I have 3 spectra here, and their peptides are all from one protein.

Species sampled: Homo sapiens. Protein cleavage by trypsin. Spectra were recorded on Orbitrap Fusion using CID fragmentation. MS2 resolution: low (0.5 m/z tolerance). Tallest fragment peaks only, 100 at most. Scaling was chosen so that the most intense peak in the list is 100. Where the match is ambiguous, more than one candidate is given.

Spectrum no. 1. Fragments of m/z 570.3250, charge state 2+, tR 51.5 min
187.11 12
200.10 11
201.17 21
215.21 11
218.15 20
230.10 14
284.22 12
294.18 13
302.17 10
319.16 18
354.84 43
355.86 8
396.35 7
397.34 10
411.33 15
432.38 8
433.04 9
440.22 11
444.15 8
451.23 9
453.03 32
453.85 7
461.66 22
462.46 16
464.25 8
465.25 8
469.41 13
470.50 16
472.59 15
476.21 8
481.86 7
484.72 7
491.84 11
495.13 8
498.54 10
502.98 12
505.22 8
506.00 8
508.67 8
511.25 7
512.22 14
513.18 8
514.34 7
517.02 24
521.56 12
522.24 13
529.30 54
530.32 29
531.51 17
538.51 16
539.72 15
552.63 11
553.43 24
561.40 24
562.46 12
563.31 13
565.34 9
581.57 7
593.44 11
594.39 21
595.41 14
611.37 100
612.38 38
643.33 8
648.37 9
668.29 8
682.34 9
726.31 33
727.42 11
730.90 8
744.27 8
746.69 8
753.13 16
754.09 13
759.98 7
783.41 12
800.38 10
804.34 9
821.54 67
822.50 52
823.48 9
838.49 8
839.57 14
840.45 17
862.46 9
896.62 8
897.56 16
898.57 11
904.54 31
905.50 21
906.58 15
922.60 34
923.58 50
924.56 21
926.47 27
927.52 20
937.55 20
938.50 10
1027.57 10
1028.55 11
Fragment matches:
218.15 y2 +QA
319.16 y3 +T
432.38 y4 +L
529.30 y5 +P
800.38 y8 +ASL
897.56 y9 +P
411.33 b4
611.37 b6 +SL
354.84 b7++ +P
821.54 b8 +L
922.60 b9 +T
200.10 y2-H2O
302.17 y3-NH3
511.25 y5-H2O
783.41 y8-NH3
594.39 b6-NH3
904.54 b9-H2O
215.21 a2
561.40 p-H2O++
612.38 b6 isotope
898.57 y9 isotope
First choice: KNPASLPLTQA
Match probability: 99%

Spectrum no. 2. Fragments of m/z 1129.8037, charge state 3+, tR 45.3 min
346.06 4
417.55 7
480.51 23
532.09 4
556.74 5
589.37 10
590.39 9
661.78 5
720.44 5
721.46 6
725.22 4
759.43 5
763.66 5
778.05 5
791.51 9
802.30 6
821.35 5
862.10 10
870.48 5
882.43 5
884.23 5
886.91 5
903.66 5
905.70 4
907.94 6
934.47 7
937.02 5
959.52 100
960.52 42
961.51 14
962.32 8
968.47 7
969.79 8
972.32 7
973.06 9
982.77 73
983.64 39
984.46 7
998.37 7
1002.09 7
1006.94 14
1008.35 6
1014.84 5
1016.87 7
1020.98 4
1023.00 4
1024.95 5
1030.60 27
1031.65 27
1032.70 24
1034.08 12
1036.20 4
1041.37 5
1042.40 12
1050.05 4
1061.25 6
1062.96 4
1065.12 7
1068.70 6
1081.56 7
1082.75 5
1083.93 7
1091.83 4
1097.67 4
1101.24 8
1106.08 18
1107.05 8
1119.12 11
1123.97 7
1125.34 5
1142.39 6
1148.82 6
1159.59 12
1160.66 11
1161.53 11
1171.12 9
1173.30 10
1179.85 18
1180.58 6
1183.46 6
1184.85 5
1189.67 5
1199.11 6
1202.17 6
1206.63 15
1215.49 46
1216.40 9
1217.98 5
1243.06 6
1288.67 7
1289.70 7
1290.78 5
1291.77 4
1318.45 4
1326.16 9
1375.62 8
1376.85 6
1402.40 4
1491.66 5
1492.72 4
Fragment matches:
589.37 y6
720.44 y7 +M
791.51 y8 +A
959.52 y10 +PA
480.51 y10++
1030.60 y11 +A
1159.59 y12 +E
1288.67 y13 +E
1375.62 y14 +S
882.43 y18++
969.79 y20++ +SS
1034.08 y21++ +E
802.30 b7
870.48 b16++
1006.94 b19++ +SAD
1179.85 b22++ +SEE
1106.08 b21-H2O++ or y32+++
960.52 y10 isotope
1289.70 y13 isotope
First choice: AEKPM[+15.9949]DNSESSEESSDSADSEEAPAAMTAAQAK
Match probability: 98%

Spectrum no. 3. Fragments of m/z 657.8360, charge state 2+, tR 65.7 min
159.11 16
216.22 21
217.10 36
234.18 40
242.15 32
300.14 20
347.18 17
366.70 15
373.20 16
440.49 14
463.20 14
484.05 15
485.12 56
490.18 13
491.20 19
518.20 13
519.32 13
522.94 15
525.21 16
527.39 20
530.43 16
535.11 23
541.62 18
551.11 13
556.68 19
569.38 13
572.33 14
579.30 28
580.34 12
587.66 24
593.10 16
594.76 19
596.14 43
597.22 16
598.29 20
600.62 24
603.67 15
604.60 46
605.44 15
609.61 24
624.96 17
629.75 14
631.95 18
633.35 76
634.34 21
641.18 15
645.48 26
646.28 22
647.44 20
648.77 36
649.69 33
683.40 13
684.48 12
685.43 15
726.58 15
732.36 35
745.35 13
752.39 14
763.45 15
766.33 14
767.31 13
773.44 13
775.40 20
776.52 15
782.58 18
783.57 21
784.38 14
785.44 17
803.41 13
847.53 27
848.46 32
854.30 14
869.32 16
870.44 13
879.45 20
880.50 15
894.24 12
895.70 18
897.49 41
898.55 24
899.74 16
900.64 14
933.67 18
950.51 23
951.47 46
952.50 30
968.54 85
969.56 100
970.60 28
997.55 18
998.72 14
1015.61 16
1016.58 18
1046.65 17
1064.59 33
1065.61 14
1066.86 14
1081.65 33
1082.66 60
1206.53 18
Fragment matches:
234.18 y2 +QS
347.18 y3 +L
1015.61 y10
300.14 b4
525.21 b6 +PQ
683.40 b8 +AS
897.49 b10 +TL
968.54 b11 +A
1081.65 b12 +L
217.10 y2-NH3
773.44 y8-NH3
997.55 y10-H2O
579.30 b7-NH3
879.45 b10-H2O
950.51 b11-H2O
951.47 b11-NH3
1064.59 b12-NH3
648.77 p-H2O++
580.34 b7-NH3 isotope
898.55 b10 isotope
952.50 b11-NH3 isotope
998.72 y10-H2O isotope
1065.61 b12-NH3 isotope
First choice: GAGNPQASTLALQS
Match probability: 99%

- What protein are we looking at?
  Treacle protein (TCOF1, Q13428).

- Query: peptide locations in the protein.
  AEKPMDNSESSEESSDSADSEEAPAAMTAAQAK (601-633), KNPASLPLTQA (1065-1075), GAGNPQASTLALQS (1280-1293).

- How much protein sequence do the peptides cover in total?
  Of the 1488 residues in the protein, the peptides cover 58, or 4%.